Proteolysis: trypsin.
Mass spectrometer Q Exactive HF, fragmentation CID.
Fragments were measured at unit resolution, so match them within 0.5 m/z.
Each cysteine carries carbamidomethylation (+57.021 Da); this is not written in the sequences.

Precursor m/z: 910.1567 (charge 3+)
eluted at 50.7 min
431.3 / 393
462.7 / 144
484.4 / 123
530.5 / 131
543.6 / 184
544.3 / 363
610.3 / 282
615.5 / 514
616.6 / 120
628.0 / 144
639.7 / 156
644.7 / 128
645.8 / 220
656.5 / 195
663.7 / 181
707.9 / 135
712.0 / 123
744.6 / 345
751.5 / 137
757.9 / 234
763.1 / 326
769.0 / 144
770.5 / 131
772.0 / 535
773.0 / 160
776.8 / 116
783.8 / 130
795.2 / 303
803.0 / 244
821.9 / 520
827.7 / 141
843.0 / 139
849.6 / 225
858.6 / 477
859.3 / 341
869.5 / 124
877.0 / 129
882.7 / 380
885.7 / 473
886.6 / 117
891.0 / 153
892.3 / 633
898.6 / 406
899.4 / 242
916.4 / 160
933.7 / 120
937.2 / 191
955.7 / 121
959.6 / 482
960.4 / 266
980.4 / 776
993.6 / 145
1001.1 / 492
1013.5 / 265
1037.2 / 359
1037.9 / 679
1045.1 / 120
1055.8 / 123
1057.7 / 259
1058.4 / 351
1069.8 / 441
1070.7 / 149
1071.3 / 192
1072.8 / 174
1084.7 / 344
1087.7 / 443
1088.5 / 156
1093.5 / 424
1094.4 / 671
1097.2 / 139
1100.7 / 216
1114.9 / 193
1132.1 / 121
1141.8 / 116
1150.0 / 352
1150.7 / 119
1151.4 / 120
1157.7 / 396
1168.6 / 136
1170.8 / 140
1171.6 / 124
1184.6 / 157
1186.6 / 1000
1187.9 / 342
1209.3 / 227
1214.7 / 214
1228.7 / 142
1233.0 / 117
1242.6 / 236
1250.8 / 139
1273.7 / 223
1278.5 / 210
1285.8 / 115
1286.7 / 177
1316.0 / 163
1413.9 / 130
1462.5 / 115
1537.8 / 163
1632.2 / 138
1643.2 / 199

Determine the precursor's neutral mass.
2727.448 Da, from (m/z − 1.00728) × 3.

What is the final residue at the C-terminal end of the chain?
R, arginine.

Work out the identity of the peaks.
y4 = 431.3; y5 = 544.3; y6 = 615.5; y6 isotope = 616.6; b6 = 656.5; y7 = 744.6; b14-H2O++ = 763.1; b14++ = 772.0; b15++ = 821.9; y8 = 858.6; b16++ = 885.7; b8 = 898.6; b8 isotope = 899.4; y9 = 959.6; y9 isotope = 960.4; y18++ = 980.4; y19++ = 1037.2; b19++ = 1057.7; y10 = 1087.7; y10 isotope = 1088.5; b20++ or y20++ = 1093.5; b10 = 1100.7; b21++ = 1150.0; y21++ = 1157.7; y11 = 1186.6; y12 = 1285.8; y13 = 1413.9

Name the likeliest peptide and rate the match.
- TEAIKIIEDSTNKVVQTNEALGQAR: 0.99

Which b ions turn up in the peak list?
b6, b8, b10, b14, b15, b16, b19 and b21.